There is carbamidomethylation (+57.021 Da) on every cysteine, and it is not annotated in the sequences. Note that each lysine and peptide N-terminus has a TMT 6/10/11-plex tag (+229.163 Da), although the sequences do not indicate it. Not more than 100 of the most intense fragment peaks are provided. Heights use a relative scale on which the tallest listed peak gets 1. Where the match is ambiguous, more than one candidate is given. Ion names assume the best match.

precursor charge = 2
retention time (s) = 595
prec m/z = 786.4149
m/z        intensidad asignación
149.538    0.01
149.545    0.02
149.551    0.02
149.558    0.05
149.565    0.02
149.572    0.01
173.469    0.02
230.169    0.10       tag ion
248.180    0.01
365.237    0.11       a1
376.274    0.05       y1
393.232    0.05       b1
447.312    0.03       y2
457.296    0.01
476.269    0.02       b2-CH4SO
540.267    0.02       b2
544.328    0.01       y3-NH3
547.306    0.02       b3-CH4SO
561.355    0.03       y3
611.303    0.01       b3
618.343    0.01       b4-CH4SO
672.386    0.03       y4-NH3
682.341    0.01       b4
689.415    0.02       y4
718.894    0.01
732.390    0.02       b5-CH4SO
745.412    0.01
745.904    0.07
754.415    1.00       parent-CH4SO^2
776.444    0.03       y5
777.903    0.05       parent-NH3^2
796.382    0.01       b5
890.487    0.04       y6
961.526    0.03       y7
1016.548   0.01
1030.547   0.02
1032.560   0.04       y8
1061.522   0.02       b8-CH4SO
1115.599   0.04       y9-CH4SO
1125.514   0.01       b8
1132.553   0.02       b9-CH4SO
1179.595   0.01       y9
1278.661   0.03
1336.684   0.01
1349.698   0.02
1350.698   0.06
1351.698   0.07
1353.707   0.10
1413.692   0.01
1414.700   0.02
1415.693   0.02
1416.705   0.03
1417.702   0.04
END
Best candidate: YM[+15.9949]AANSQNAK - secure
Modifications: oxidation on M2 | Precursor error: -1.7 ppm | Matched intensity: 72% | Backbone bonds with an ion: 9 of 9 | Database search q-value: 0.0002 | Neutral mass: 1570.815 Da | Stretches of unproven order: none

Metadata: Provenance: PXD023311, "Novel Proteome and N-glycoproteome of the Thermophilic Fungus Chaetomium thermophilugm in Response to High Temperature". Organism: Thermochaetoides thermophila. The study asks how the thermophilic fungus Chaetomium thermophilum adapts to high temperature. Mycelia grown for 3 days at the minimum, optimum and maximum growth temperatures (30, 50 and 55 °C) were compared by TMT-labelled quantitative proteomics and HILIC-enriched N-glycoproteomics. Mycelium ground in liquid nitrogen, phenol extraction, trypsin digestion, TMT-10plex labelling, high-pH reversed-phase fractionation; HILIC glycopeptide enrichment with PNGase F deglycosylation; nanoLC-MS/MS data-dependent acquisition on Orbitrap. Sample conditions: strain: CGMCC 3.17990; material: mycelium; medium: CCM medium; time: 3 days growth; temperature: 30, 50 and 55 °C mixed in one TMT set; fraction: 10. Enzymatic digestion was performed using trypsin. The instrument in this experiment was Q Exactive Plus; ions were fragmented by HCD.